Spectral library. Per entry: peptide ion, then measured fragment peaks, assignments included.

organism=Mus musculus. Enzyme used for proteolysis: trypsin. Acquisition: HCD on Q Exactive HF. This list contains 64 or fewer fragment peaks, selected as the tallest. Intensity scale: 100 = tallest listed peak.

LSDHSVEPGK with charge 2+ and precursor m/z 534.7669
120.080; 4.54
129.102; 62.01 [y1-H2O]
130.086; 31.49 [y1-NH3]
136.075; 8.76
147.112; 53.56 [y1]
149.044; 4.83
155.081; 8.31
173.091; 4.82
173.128; 11.13 [a2]
175.118; 7.01
186.087; 4.68
186.123; 10.09 [y2-H2O]
201.123; 5.85 [b2]
204.133; 37.74 [y2]
205.063; 6.70
225.097; 13.02
253.092; 10.03
279.110; 6.26
281.050; 7.04
283.175; 7.16 [y3-H2O]
299.060; 15.47
301.185; 100.00 [y3]
326.145; 5.33
332.191; 13.81
340.124; 8.70 [internal-SDH]
368.692; 5.88
377.197; 7.37 [y7 2+]
377.698; 16.17
386.172; 8.80
412.218; 10.19 [y4-H2O]
415.035; 6.35
425.213; 11.10 [a4]
435.212; 12.30
437.213; 6.77
445.226; 7.74
448.257; 5.58
453.207; 15.64 [b4]
469.722; 7.47
472.249; 91.11
478.727; 26.27
522.229; 6.30 [b5-H2O]
523.231; 6.96
526.265; 7.48
526.766; 9.03
540.239; 12.49 [b5]
541.242; 13.48
568.234; 5.76
569.237; 6.83
605.298; 4.72
616.328; 10.37 [y6]
617.331; 17.19
621.297; 7.10 [b6-H2O]
622.300; 10.99
639.311; 4.78 [b6]
640.311; 11.08
655.266; 8.01
656.269; 13.84
751.342; 9.33
754.391; 7.97
768.349; 11.76 [b7]
769.352; 33.42
791.406; 9.18
869.414; 7.31
956.446; 7.78
How sure: 99%

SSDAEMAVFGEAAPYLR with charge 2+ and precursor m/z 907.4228
120.080; 22.12 [imm. F]
129.102; 7.60
130.086; 16.25
136.075; 16.21 [imm. Y]
143.117; 18.90
147.112; 6.12
156.076; 36.60
157.097; 6.58
159.076; 4.80
171.112; 10.49
175.107; 14.03
175.118; 8.45 [y1]
183.148; 6.46
185.091; 15.06
185.164; 5.56
201.086; 4.07
203.102; 15.06
211.143; 4.75
235.118; 45.07
242.112; 42.33
253.128; 100.00
260.123; 26.81
270.179; 5.94
272.157; 5.15
290.097; 6.04 [b3]
327.201; 5.54
345.212; 25.39
355.196; 6.22
361.133; 4.87 [b4]
366.212; 5.77
373.207; 17.71
444.280; 4.57
454.263; 5.83
472.275; 6.57
490.175; 4.99 [b5]
548.317; 13.10 [y4]
569.400; 6.30
608.315; 4.03
619.354; 5.52 [y5]
657.334; 4.76
690.399; 6.79
692.252; 4.56 [b7]
723.336; 4.70
777.387; 10.23
794.369; 9.38
867.392; 6.35
876.454; 20.72 [y8]
883.349; 5.77
883.942; 4.21
949.438; 4.44
982.418; 11.03
996.432; 6.06
1023.523; 30.76 [y9]
1067.507; 4.21
1070.997; 5.26
1095.502; 17.88
1122.590; 15.21 [y10]
1127.538; 6.85
1159.574; 21.73
1177.071; 4.26
1193.628; 12.81 [y11]
1194.580; 14.36
1202.589; 7.13
1324.668; 8.07 [y12]
How sure: 99%

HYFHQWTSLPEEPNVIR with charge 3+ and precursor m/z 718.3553
120.080; 4.47 [imm. F]
129.102; 5.34
130.065; 15.76
136.075; 5.50 [imm. Y]
159.091; 18.25 [imm. W]
173.128; 2.74
175.118; 10.86 [y1]
186.086; 3.13
199.107; 8.44 [internal-PE-CO]
227.101; 13.43 [internal-PE]
233.163; 3.32
272.171; 3.81
273.133; 6.33 [a2]
288.201; 6.20 [y2]
301.128; 9.18 [b2]
301.643; 4.71
343.162; 4.89
356.144; 9.76 [internal-PEE]
357.160; 16.55 [b5 2+]
413.191; 3.07 [internal-FHQ]
427.690; 2.56
430.185; 2.84 [b3-H2O]
436.201; 11.31
448.197; 4.86 [b3]
450.200; 13.45 [b6 2+]
476.190; 3.83
477.254; 19.43 [y8 2+]
478.713; 3.12
491.718; 11.98 [b7-H2O 2+]
500.723; 9.81 [b7 2+]
513.221; 5.45
522.227; 3.36
526.228; 20.70
535.234; 22.29 [b8-H2O 2+]
544.239; 9.25 [b8 2+]
557.260; 2.92 [a4]
581.339; 2.63 [y5-NH3]
585.254; 9.91 [b4]
591.776; 3.45 [b9-H2O 2+]
598.365; 37.40 [y5]
602.283; 3.90
604.249; 2.67
713.311; 15.30 [b5]
727.407; 21.00 [y6]
846.391; 2.69
853.368; 2.88
856.449; 15.42 [y7]
899.391; 3.40 [b6]
936.480; 3.61 [y8-NH3]
953.502; 100.00 [y8]
982.428; 2.42 [b7-H2O]
989.516; 3.50
1051.451; 2.78
1066.586; 4.65 [y9]
1069.459; 5.96 [b8-H2O]
1087.474; 3.48 [b8]
1088.484; 3.90 [b8 isotope]
1153.618; 12.08 [y10]
1172.558; 2.49 [a9]
1175.526; 2.61
1182.541; 4.50 [b9-H2O]
1200.553; 3.76 [b9]
1254.665; 8.32 [y11]
1440.740; 2.67 [y12]
How sure: 99%